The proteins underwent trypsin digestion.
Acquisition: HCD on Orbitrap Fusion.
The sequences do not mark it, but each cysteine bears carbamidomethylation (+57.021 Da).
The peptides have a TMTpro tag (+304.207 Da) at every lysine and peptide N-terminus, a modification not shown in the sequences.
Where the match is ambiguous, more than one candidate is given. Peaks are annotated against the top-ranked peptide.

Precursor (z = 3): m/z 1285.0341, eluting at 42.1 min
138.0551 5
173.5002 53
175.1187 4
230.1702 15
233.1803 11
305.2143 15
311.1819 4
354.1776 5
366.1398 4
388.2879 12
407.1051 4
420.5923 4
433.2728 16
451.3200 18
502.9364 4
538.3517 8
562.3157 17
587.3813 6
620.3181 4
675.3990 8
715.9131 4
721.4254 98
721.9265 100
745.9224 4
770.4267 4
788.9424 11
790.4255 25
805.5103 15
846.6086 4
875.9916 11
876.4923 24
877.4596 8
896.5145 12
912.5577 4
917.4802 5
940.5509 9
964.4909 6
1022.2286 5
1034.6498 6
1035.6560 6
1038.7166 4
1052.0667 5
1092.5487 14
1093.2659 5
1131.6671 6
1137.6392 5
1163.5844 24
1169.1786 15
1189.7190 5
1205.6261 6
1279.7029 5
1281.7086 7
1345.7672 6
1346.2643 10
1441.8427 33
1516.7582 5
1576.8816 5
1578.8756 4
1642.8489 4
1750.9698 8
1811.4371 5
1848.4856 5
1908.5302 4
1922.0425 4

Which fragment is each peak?
y1 (451.3200); y2 (538.3517); y5 (805.5103); y8 (1131.6671); y11 (1441.8427); y11(2+) (721.4254); y14 (1750.9698); y14(2+) (875.9916); y17(2+) (1169.1786); y20(2+) (1345.7672); b1 (433.2728); b2 (562.3157); b3 (675.3990); b4 (790.4255); b5 (877.4596); b6 (964.4909); b7 (1092.5487); b8 (1163.5844); b11 (1516.7582); b14(2+) (1052.0667); y12-NH3(2+) (770.4267); int(PGR) (311.1819); int(PQQ) (354.1776); int(PGK) (587.3813); int(PPDPGR) (620.3181); int(PGKPPD) (896.5145); int(PQQPGK) (940.5509); intact tag (305.2143); y11(2+) M+1 (721.9265); y20(2+) M+1 (1346.2643)

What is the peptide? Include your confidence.
#1 QELDSSQAPQQPGKPPDPGRPTQPGLSK 99%

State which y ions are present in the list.
y1, y2, y5, y8, y11, y14, y17 and y20.

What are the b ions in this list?
b1, b2, b3, b4, b5, b6, b7, b8, b11 and b14.

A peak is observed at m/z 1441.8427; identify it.
Identity of m/z 1441.8427: y11 - the last 11 residues (PGRPTQPGLSK), charge 1+.